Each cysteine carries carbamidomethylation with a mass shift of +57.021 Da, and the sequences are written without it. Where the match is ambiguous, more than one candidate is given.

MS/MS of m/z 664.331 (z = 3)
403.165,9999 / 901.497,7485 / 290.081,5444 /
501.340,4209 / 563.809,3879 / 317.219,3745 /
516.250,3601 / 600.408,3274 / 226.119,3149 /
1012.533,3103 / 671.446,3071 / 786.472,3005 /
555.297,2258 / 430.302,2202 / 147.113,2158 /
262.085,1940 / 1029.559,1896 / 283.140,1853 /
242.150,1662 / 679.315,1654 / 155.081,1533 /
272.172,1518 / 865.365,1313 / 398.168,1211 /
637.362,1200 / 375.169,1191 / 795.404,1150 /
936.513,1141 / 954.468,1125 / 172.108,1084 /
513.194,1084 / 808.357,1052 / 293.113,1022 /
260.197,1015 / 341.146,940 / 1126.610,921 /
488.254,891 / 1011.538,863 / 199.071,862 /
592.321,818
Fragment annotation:
| m/z | ion |
|---|---|
| 147.113 | y1 +K |
| 260.197 | y2 +I |
| 317.219 | y3 +G |
| 430.302 | y4 +L |
| 501.340 | y5 +A |
| 600.408 | y6 +V |
| 671.446 | y7 +A |
| 786.472 | y8 +D |
| 901.497 | y9 +D |
| 1029.559 | y10 +Q |
| 1126.610 | y11 +P |
| 563.809 | y11++ |
| 592.321 | y12++ +G |
| 290.081 | b2 +CE |
| 403.165 | b3 +L |
| 516.250 | b4 +L |
| 679.315 | b5 +Y |
| 808.357 | b6 +E |
| 1011.538 | y10-H2O |
| 1012.533 | y10-NH3 |
| 555.297 | y11-NH3++ |
| 262.085 | a2 |
| 375.169 | a3 |
| 488.254 | a4 |
| 155.081 | internal GP |
| 226.119 | internal PQ |
| 242.150 | internal AVA |
| 283.140 | internal GPQ |
| 293.113 | internal YE |
| 341.146 | internal PQD |
| 398.168 | internal GPQD |
Rank 1: CELLYEGPQDDAVALGIK
Conf.: confident
Runners-up: none close
Mods: only the fixed ones
Calculated mass: 1989.9717 Da
Explained intensity: 89%
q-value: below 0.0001
From protein: Tr-type G domain-containing protein (NEMVEDRAFT_v1g162182, A7RSB9)
Residues: 341-358
Taxon: Nematostella vectensis

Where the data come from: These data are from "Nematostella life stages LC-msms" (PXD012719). The sample derives from Nematostella vectensis. Proteolysis: trypsin. Fragment spectra were generated by HCD and measured on Q Exactive.